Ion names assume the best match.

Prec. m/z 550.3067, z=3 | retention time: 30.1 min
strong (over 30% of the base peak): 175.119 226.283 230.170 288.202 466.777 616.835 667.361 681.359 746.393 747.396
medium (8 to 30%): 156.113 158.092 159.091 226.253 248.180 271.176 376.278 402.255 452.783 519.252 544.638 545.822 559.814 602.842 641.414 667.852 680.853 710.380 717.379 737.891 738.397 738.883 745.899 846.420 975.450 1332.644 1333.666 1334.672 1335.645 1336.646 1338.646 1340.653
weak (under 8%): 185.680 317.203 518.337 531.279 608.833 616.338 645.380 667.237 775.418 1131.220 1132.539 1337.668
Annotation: {"175.12": "y1", "288.20": "y2", "531.28": "y4", "717.38": "y5", "846.42": "y6", "975.45": "y7", "317.20": "b1", "402.26": "b3++", "466.78": "b4++", "559.81": "b5++", "616.84": "b6++", "681.36": "b7++", "737.89": "b8++", "158.09": "y1-NH3", "271.18": "y2-NH3", "544.64": "prec-NH3+++", "159.09": "imm W", "230.17": "whole tag", "738.40": "b8++ 13C"}
First choice: (tmt)-SK(tmt)EEWNEIR (confidence 99%)
PTMs: a TMT 6/10/11-plex tag on the N-terminus and a TMT 6/10/11-plex tag on K2; Elemental formula: C67[13C]8H119N17[15N]2O22; Monoisotopic mass: 1647.8986 Da; Error: -0.2 ppm; Matched intensity: 54%; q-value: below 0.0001; Source protein: Phosphatase and actin regulator 4 (PHACTR4, Q8IZ21); Species: Homo sapiens; Residues whose order the peaks leave open: none

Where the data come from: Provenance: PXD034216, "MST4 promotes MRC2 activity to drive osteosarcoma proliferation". Species sampled: Homo sapiens. The study examines how the kinase MST4 drives osteosarcoma cell proliferation. SaOS-2 osteosarcoma cells overexpressing MST4 were compared with empty-vector control cells (three dish replicates each) by TMT-labelled quantitative proteomics, with follow-up PRM validation and siRNA knockdown of candidate proteins. Experimental condition: strain: SaOS-2; material: osteosarcoma cells; tmt mix: MST4 overexpression and empty vector control, three replicates each. The peptides come from proteins digested with trypsin. The measurements used Orbitrap Fusion as the mass spectrometer and HCD for fragmentation.